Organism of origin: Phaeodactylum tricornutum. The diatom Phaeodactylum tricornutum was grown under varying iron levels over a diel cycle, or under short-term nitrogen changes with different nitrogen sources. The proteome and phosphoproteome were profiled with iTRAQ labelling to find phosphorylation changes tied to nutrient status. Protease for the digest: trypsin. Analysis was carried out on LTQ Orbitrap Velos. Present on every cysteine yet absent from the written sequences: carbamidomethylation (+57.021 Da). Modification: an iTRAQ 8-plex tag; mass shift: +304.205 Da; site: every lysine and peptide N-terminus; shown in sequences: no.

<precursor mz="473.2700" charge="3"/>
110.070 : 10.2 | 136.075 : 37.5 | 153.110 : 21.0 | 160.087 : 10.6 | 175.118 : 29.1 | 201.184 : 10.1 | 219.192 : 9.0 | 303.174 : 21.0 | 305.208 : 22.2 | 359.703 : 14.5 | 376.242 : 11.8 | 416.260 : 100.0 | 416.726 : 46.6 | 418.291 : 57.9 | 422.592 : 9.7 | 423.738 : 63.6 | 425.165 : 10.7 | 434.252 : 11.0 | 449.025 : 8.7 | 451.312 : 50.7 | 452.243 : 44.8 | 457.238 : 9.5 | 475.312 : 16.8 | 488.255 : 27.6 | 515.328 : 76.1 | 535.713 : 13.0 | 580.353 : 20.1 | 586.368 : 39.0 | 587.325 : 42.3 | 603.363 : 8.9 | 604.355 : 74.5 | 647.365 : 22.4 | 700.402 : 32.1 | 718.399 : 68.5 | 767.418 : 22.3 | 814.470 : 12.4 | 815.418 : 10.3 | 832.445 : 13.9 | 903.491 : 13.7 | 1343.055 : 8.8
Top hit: LGENNAVLQR
Match probability: 99%
Also possible: none
Modified residues: only the fixed ones; Formula: C53[13C]7H104N19[15N]O19; Calculated mass: 1416.7992 Da; Explained intensity: 51%; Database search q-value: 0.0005; Source protein: phosphoenolpyruvate carboxylase (ptpepc2, F1SXA2); Position in protein: 946-955
Peaks accounted for: 416.260 y3; 515.328 y4; 604.355 b3; 718.399 b4; 418.291 b1; 586.368 y5; 700.402 y6; 175.118 y1; 305.208 tag ion; 303.174 y2; 475.312 b2; 832.445 b5; 903.491 b6; 815.418 b5-NH3